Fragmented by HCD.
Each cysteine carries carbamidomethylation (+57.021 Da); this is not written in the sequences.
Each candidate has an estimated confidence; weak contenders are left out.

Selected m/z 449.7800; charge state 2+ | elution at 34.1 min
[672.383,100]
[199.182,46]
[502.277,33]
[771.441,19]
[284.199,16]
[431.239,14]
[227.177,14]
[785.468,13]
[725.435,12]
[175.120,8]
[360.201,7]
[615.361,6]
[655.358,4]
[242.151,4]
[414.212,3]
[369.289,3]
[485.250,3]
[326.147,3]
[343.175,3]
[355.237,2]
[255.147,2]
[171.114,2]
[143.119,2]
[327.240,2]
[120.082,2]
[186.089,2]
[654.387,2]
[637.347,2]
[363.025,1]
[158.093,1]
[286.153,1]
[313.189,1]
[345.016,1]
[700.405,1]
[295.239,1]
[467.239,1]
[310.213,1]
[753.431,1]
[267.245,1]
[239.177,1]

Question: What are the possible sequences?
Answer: ILGLAAGQR
Assignment confidence: very high, 99%

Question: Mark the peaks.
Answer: 143.119 internal-LG-CO | 158.093 y1-NH3 | 171.114 internal-LG | 175.120 y1 | 186.089 internal-GQ | 199.182 a2 | 227.177 b2 | 242.151 internal-GLA | 284.199 b3 | 286.153 y2-NH3 | 313.189 internal-GLAA | 343.175 y3-NH3 | 355.237 internal-LGLA | 360.201 y3 | 414.212 y4-NH3 | 431.239 y4 | 485.250 y5-NH3 | 502.277 y5 | 615.361 y6 | 655.358 y7-NH3 | 672.383 y7 | 785.468 y8

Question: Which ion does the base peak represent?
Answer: What appears at m/z 672.383 is y7, namely the last 7 residues (GLAAGQR), charge 1+.